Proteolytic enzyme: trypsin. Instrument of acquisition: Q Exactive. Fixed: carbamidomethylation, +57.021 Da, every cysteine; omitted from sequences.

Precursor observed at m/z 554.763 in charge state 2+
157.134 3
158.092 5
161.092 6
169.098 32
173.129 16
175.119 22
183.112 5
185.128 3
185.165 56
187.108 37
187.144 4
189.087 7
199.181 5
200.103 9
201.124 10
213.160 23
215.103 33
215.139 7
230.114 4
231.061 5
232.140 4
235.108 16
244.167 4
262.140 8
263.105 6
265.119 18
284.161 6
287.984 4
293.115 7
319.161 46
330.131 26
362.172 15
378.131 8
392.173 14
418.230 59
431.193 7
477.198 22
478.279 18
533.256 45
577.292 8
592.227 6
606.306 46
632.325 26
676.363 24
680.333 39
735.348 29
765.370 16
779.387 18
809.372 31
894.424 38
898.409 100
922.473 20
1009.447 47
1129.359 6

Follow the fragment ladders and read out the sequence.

A neutral mass of 1107.511 Da follows from the precursor at m/z 554.763 with charge 2+.

y series (read from the C-terminus; start 19.018, water plus a proton):
y2 262.140: +243.122 = maybe D + K, or R + S; order not shown
y3 319.161: +57.021 = G
y4 418.230: +99.069 = V
y5 533.256: +115.026 = D
y6 632.325: +99.069 = V
y7 779.387: +147.062 = F
y8 894.424: +115.037 = D
y9 1009.447: +115.023 = D
Step from the final y ion to the whole peptide (MH+): 99.07 = V

Reading from the N-terminal end, the b series starts at a proton (1.007):
b2 215.103: +214.096 = maybe D + V; order not shown
b3 330.131: +115.028 = D
b4 477.198: +147.067 = F

Together the steps give VDDFVDVG[243.122], with each open stretch written as its mass.

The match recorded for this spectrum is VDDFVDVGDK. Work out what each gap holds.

243.122 = DK (calculated 243.122)
Total: 1107.508 Da calculated, 1107.511 Da from the precursor.

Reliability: 0.99
Peaks accounted for:
a2	187.108
b2	215.103
y2	262.140
y3	319.161
b3	330.131
int DFV	362.172
int DDF	378.131
y4	418.230
b4	477.198
y5	533.256
y6	632.325
y7	779.387
y8	894.424
y9	1009.447